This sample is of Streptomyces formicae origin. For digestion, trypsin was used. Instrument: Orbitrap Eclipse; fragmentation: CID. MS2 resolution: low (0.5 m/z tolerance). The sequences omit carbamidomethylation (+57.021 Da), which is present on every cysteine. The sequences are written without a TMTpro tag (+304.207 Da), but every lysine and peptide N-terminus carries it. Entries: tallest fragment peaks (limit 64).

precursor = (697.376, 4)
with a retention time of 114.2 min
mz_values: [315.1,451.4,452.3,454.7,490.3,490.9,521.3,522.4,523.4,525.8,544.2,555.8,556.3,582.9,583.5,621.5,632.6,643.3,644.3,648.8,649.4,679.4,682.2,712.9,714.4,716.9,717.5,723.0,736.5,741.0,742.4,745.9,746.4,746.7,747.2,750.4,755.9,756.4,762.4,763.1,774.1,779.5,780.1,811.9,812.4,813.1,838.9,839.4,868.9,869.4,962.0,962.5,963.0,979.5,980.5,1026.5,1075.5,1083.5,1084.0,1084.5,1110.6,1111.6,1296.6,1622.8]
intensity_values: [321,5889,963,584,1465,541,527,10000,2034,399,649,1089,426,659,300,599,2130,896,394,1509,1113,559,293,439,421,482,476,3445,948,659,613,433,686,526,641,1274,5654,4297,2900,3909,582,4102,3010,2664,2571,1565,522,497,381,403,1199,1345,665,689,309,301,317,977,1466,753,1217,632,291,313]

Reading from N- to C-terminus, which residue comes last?
Lysine (K).

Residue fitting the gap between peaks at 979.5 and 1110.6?
The gap equals 131.1 and corresponds to methionine (M), which has a residue mass of 131.0.

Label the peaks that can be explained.
451.4 y1 +K, 522.4 y2 +A, 621.5 y3 +V, 736.5 y4 +D, 525.8 y6^2+ +WQ, 582.9 y7^2+ +N, 632.6 y8^2+ +V, 682.2 y9^2+ +V, 745.9 y10^2+ +Q, 838.9 y11^2+ +W, 779.5 b4, 979.5 b6 +EA, 490.3 b6^2+, 1110.6 b7 +M, 555.8 b7^2+, 1296.6 b8 +W, 648.8 b8^2+, 712.9 b9^2+ +Q, 762.4 b10^2+ +V, 1622.8 b11 +V, 811.9 b11^2+, 868.9 b12^2+ +N, 962.0 b13^2+ +W, 1084.0 b15^2+ +QD, 452.3 y1 M+1, 523.4 y2 M+1, 980.5 b6 M+1, 1111.6 b7 M+1

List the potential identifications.
VDFIEAMWQVVNWQDVAK
Confidence: 99%
Other candidates: none